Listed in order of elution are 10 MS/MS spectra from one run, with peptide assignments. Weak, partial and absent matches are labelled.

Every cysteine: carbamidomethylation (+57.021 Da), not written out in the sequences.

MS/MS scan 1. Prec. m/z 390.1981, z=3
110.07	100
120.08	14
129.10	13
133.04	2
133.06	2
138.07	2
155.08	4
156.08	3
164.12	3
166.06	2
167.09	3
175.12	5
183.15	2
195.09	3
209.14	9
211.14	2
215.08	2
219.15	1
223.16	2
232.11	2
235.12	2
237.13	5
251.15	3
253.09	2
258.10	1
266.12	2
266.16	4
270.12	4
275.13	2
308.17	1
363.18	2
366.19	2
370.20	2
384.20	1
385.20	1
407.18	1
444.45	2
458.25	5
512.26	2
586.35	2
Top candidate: HVFAGHLHHN (0.75)
Matched peaks: immonium H = 110.07 | immonium F = 120.08 | y1 = 133.06 | GH-28 internal = 167.09 | GH internal = 195.09 | a2 = 209.14 | HL-28 internal = 223.16 | b2 = 237.13 | HL internal = 251.15 | y2-17 = 253.09 | AGH internal = 266.12 | y2 = 270.12 | HH internal = 275.13 | GHL internal = 308.17 | b3-18 = 366.19 | b3 = 384.20 | y3 = 407.18 | b5 = 512.26

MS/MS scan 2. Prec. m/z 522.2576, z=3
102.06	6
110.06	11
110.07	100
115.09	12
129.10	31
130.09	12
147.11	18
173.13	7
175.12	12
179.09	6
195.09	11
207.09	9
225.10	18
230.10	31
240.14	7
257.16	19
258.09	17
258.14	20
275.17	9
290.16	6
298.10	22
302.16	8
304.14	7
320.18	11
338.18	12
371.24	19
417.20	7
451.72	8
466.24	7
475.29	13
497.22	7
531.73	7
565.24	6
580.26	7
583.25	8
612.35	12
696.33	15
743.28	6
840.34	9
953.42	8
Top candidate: PCHGGTTELHSIQK (0.90)
Bonds covered: 6 of 13; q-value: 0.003
Matched peaks: immonium E = 102.06 | immonium H = 110.07 | y1-18 = 129.10 | y1-17 = 130.09 | y1 = 147.11 | HG internal = 195.09 | HS-18 internal = 207.09 | HS internal = 225.10 | a2 = 230.10 | y2-18 = 257.16 | b2 = 258.09 | y2-17 = 258.14 | y2 = 275.17 | CH internal = 298.10 | LHS internal = 338.18 | HSIQ internal = 466.24 | y4 = 475.29 | b11-18^2 = 580.26 | y5 = 612.35 | b8 = 840.34 | b9 = 953.42

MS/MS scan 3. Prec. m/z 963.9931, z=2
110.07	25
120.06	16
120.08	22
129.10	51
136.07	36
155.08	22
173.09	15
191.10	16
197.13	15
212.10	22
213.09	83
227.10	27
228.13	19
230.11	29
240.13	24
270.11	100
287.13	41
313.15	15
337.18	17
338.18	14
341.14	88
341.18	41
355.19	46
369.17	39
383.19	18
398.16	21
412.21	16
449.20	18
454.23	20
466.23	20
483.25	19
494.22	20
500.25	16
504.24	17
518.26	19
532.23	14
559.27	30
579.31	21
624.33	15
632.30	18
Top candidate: LGPDQLLNPEKYPDGVAT (0.75)
Matched peaks: y1 = 120.06 | immonium Y = 136.07 | y2-18 = 173.09 | y2 = 191.10 | a4 = 355.19 | b4 = 383.19 | b5-17 = 494.22 | y6 = 559.27 | b6 = 624.33

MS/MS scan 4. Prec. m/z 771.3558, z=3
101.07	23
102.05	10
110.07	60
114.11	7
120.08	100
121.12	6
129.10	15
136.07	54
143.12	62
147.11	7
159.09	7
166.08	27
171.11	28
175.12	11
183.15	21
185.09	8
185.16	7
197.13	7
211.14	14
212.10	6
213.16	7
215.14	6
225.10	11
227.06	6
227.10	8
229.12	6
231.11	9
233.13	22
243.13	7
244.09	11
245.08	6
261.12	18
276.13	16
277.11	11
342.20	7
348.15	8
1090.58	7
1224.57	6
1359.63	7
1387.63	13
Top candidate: AVEDQPAREEVYHSPYFQF (0.55)
Matched peaks: immonium Q = 101.07 | immonium E = 102.05 | immonium H = 110.07 | immonium F = 120.08 | immonium Y = 136.07 | a2 = 143.12 | y1 = 166.08 | b2 = 171.11 | SP internal = 185.09 | HS internal = 225.10 | ED-18 internal = 227.06 | VE internal = 229.12 | PY-28 internal = 233.13 | DQ internal = 244.09 | ED internal = 245.08 | PY internal = 261.12 | y2-18 = 276.13 | y2-17 = 277.11 | SPY internal = 348.15 | b11 = 1224.57 | b12 = 1387.63

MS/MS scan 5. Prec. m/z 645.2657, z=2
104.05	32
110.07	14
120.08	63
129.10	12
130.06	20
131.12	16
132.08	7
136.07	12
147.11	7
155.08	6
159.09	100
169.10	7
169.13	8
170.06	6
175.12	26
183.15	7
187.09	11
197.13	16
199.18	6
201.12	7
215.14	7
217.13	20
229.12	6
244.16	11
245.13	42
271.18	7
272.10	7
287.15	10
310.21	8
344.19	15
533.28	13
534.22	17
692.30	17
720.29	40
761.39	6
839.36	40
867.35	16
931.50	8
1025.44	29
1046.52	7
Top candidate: FRDDGEFWMS (0.35)
Matched peaks: immonium M = 104.05 | immonium F = 120.08 | immonium W = 159.09 | b2-17 = 287.15 | b4 = 534.22 | a6 = 692.30 | b6 = 720.29 | a7 = 839.36 | b7 = 867.35

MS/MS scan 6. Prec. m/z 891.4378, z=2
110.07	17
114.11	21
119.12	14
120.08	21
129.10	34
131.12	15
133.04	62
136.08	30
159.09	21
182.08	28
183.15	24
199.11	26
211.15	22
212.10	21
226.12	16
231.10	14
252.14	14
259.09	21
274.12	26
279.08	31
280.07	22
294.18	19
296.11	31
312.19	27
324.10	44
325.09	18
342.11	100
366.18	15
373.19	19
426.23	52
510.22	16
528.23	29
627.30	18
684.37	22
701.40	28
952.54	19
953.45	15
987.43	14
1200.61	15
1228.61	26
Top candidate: KFPTINPATEEVICY (0.85)
Bonds covered: 4 of 14; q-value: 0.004
Matched peaks: immonium F = 120.08 | immonium C(cam) = 133.04 | immonium Y = 136.08 | y1 = 182.08 | PTI-18 internal = 294.18 | PTI internal = 312.19 | y2-18 = 324.10 | y2 = 342.11 | VIC internal = 373.19 | PTIN internal = 426.23 | PATEE internal = 528.23 | PATEEV internal = 627.30 | b6-17 = 684.37 | b6 = 701.40 | b9-18 = 952.54 | b11 = 1228.61

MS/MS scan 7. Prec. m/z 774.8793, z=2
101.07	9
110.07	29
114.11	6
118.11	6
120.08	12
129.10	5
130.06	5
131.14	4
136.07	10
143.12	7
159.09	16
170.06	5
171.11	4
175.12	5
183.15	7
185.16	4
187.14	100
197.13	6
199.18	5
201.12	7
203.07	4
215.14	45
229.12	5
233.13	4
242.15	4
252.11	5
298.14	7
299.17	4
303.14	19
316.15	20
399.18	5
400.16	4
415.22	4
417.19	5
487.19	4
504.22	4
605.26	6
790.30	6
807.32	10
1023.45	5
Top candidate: TLLSDLVSDTSNHF (0.90)
Bonds covered: 6 of 13; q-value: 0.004
Matched peaks: immonium H = 110.07 | immonium F = 120.08 | a2 = 187.14 | b2-18 = 197.13 | LS internal = 201.12 | SD internal = 203.07 | b2 = 215.14 | DL internal = 229.12 | NH internal = 252.11 | LSD-18 internal = 298.14 | y2 = 303.14 | LSD internal = 316.15 | y3-17 = 400.16 | SDLV internal = 415.22 | y3 = 417.19 | y4-17 = 487.19 | y4 = 504.22 | y5 = 605.26 | y7-17 = 790.30 | y7 = 807.32

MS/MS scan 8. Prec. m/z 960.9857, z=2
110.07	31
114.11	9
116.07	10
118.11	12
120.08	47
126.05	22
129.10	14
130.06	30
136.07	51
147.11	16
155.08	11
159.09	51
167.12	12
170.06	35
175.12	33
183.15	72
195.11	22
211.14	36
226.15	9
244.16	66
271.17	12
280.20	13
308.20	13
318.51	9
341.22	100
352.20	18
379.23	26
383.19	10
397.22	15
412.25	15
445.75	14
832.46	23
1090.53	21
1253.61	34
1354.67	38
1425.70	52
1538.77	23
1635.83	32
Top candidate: TSPPIATYEESLACLLR (0.90)
Bonds covered: 8 of 16; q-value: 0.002
Matched peaks: immonium Y = 136.07 | y1 = 175.12 | y2-17 = 271.17 | PPI internal = 308.20 | PPIA internal = 379.23 | b4 = 383.19 | y7 = 832.46 | y9 = 1090.53 | y10 = 1253.61 | y11 = 1354.67 | y12 = 1425.70 | y13 = 1538.77 | y14 = 1635.83

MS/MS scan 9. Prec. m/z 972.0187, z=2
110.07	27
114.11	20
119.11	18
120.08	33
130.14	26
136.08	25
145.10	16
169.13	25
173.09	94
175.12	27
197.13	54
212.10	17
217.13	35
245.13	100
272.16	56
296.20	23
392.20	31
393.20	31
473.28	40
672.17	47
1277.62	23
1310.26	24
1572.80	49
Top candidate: TAVVPVVWQEVFDQGLR (0.90)
Bonds covered: 6 of 16; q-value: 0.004
Matched peaks: immonium F = 120.08 | a2 = 145.10 | VP-28 internal = 169.13 | b2 = 173.09 | y1 = 175.12 | VP internal = 197.13 | b3 = 272.16 | y4 = 473.28 | y10 = 1277.62 | y13 = 1572.80

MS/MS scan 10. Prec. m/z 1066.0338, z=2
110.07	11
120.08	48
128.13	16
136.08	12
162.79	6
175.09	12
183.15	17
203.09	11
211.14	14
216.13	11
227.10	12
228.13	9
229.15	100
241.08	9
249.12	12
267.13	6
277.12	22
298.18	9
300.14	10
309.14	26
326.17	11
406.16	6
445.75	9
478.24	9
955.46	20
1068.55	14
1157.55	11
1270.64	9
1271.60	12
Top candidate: MAPLSKDEVDALFEELNPL (0.90)
Bonds covered: 5 of 18; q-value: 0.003
Matched peaks: immonium F = 120.08 | a2 = 175.09 | b2 = 203.09 | y2-18 = 211.14 | SK internal = 216.13 | LN internal = 228.13 | y2 = 229.15 | FE-28 internal = 249.12 | FE internal = 277.12 | PLS internal = 298.18 | b3 = 300.14 | y3-17 = 326.17 | FEE internal = 406.16 | b11 = 1157.55 | b12 = 1270.64

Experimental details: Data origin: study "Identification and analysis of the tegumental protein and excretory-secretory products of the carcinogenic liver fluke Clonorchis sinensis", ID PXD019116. Organisms in this study: Rattus norvegicus and Clonorchis sinensis. Recorded for this sample: time: adult stage. Proteins were subjected to digestion with trypsin. Acquisition was done on LTQ Orbitrap Elite.